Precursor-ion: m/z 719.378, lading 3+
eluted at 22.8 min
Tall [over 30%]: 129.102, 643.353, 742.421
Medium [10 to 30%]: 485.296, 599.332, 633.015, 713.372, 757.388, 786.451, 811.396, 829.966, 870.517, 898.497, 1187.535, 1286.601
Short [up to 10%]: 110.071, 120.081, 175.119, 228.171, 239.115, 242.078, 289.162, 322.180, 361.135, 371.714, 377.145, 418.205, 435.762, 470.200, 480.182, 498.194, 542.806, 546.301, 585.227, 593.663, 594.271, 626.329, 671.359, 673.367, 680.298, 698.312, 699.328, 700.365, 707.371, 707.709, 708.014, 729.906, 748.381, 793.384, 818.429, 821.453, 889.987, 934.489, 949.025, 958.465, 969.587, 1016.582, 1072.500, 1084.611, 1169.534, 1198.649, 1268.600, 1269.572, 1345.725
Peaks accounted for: 175.119 y(1), 289.162 y(2), 418.205 y(3), 546.301 y(4), 643.353 y(5), 322.180 y(5)++, 742.421 y(6), 371.714 y(6)++, 870.517 y(7), 435.762 y(7)++, 969.587 y(8), 485.296 y(8)++, 1084.611 y(9), 542.806 y(9)++, 1198.649 y(10), 1345.725 y(11), 673.367 y(11)++, 729.906 y(12)++, 786.451 y(13)++, 829.966 y(14)++, 898.497 y(15)++, 949.025 y(16)++, 633.015 y(16)+++, 671.359 y(17)+++, 700.365 y(18)+++, 361.135 b(4), 498.194 b(5), 585.227 b(6), 698.312 b(7), 811.396 b(8), 958.465 b(9), 1072.500 b(10), 1187.535 b(11), 594.271 b(11)++, 1286.601 b(12), 757.388 b(14)++, 934.489 b(17)++, 626.329 y(5)-NH3, 821.453 y(14)-NH3++, 889.987 y(15)-NH3++, 242.078 b(3)-H2O, 480.182 b(5)-H2O, 680.298 b(7)-H2O, 793.384 b(8)-H2O, 1169.534 b(11)-H2O, 1268.600 b(12)-H2O, 1269.572 b(12)-NH3, 748.381 b(14)-H2O++, 470.200 a(5), 713.372 precursor-H2O+++, 228.171 int(VK), 239.115 int(TH), 377.145 int(FND), 110.071 Imm-H, 120.081 Imm-F
Top candidate: GSDTHSLIFNDVKVPKENR
Estimated probability: 0.99
Elemental formula: C93H150N28O31 | Intensity explained: 89% | Backbone bonds with an ion: 18 of 18 | Order taken from the database: none

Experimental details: The study covers Cellulophaga lytica and Pseudosulfitobacter pseudonitzschiae. Cells harvested from RMAR agar plates, lysed in SDS/DTT buffer by sonication, digested using protein aggregation capture on microparticles; nano-LC (nLC1000) Orbitrap Exploris 480 data-dependent MS/MS, label-free quantification with MaxQuant. Experimental condition: material: cells from agar colonies; medium: RMAR agar (1.2% agar). Proteolytic enzyme: trypsin. Data were collected with HCD fragmentation on Orbitrap Exploris 480.